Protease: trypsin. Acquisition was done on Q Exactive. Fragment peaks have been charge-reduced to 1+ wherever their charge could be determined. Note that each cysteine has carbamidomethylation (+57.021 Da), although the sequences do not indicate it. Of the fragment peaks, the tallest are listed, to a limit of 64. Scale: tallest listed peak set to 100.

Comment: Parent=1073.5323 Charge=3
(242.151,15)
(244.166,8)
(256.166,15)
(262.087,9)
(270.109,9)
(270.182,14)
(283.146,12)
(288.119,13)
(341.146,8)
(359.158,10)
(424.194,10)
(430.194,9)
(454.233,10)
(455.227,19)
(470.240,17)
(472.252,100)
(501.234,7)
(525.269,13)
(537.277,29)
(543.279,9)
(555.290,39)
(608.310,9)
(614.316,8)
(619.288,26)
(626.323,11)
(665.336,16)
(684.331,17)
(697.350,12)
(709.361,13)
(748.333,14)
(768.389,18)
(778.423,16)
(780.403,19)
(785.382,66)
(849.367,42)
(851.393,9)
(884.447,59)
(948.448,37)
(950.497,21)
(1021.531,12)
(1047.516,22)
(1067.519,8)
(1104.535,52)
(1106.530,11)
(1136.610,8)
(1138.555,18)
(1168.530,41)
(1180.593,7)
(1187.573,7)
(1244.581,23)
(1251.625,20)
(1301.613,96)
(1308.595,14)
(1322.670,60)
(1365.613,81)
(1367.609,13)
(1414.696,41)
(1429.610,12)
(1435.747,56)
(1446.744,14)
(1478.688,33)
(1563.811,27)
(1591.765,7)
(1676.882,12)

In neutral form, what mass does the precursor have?
3217.575 Da, the result of (m/z minus 1.00728) times 3.

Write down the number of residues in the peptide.
31 residues in total.

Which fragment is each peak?
472.25 y4; 619.29 y5; 748.33 y6; 948.45 y8; 1168.53 y10; 1429.61 y13; 256.17 b3; 543.28 b6; 614.32 b7; 1251.63 b13; 626.32 b13²⁺; 1322.67 b14; 1435.75 b15; 1563.81 b16; 1676.88 b17; 455.23 y4-NH3; 555.29 y5-CH4SO; 684.33 y6-CH4SO; 785.38 y7-CH4SO; 884.45 y8-CH4SO; 1047.52 y9-CH4SO; 1104.54 y10-CH4SO; 1308.60 y12-CH4SO; 1365.61 y13-CH4SO; 1478.69 y14-CH4SO; 454.23 b5-H2O; 525.27 b6-H2O; 697.35 b8-H2O; 768.39 b9-H2O; 1067.52 precursor-H2O³⁺; 262.09 int(GGM[+15.9949]); 270.11 int(ASE-H2O); 288.12 int(ASE); 359.16 int(AASE); 424.19 int(SHQA)

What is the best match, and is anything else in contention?
LAASEAATAISHQAIQILGGM[+15.9949]GYVTEM[+15.9949]PAER [99%]

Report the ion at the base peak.
That peak, m/z 472.252, is y4: the last 4 residues (PAER), charge 1+.